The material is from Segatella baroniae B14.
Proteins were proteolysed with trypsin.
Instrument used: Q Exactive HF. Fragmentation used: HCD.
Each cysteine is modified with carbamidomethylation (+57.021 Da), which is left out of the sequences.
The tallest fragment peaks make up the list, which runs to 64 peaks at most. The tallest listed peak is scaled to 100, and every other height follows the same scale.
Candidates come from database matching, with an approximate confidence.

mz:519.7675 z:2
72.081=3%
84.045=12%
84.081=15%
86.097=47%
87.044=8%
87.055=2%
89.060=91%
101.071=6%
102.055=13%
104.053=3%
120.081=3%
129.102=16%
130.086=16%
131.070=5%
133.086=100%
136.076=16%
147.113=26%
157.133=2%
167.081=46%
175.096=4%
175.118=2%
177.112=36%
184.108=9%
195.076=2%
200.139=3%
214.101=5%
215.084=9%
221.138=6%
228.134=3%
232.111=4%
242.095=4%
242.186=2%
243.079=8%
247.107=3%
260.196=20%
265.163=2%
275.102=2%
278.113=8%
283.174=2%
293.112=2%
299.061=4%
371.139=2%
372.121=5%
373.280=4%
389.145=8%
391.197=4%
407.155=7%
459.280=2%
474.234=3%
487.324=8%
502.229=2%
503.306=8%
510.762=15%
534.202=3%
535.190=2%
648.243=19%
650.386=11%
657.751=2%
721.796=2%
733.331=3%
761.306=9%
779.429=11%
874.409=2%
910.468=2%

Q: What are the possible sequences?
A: QMEYNILK (confidence 0.99)

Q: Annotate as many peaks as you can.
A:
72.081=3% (unknown)
84.045=12% (E-H2O immonium)
84.081=15% (K-NH3 immonium)
86.097=47% (L/I immonium)
87.044=8% (unknown)
87.055=2% (N immonium)
89.060=91% (unknown)
101.071=6% (a1)
102.055=13% (E immonium)
104.053=3% (M immonium)
120.081=3% (unknown)
129.102=16% (y1-H2O)
130.086=16% (y1-NH3)
131.070=5% (unknown)
133.086=100% (unknown)
136.076=16% (Y immonium)
147.113=26% (y1)
157.133=2% (unknown)
167.081=46% (unknown)
175.096=4% (unknown)
175.118=2% (unknown)
177.112=36% (unknown)
184.108=9% (unknown)
195.076=2% (unknown)
200.139=3% (unknown)
214.101=5% (unknown)
215.084=9% (unknown)
221.138=6% (unknown)
228.134=3% (unknown)
232.111=4% (a2)
242.095=4% (b2-H2O)
242.186=2% (y2-H2O)
243.079=8% (b2-NH3)
247.107=3% (unknown)
260.196=20% (y2)
265.163=2% (unknown)
275.102=2% (unknown)
278.113=8% (unknown)
283.174=2% (unknown)
293.112=2% (unknown)
299.061=4% (unknown)
371.139=2% (b3-H2O)
372.121=5% (b3-NH3)
373.280=4% (y3)
389.145=8% (b3)
391.197=4% (YNI internal)
407.155=7% (EYN internal)
459.280=2% (unknown)
474.234=3% (unknown)
487.324=8% (y4)
502.229=2% (unknown)
503.306=8% (unknown)
510.762=15% (prec-H2O²⁺)
534.202=3% (b4-H2O)
535.190=2% (b4-NH3)
648.243=19% (b5-H2O)
650.386=11% (y5)
657.751=2% (unknown)
721.796=2% (unknown)
733.331=3% (unknown)
761.306=9% (unknown)
779.429=11% (y6)
874.409=2% (b7-H2O)
910.468=2% (y7)

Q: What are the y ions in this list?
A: y1, y2, y3, y4, y5, y6 and y7.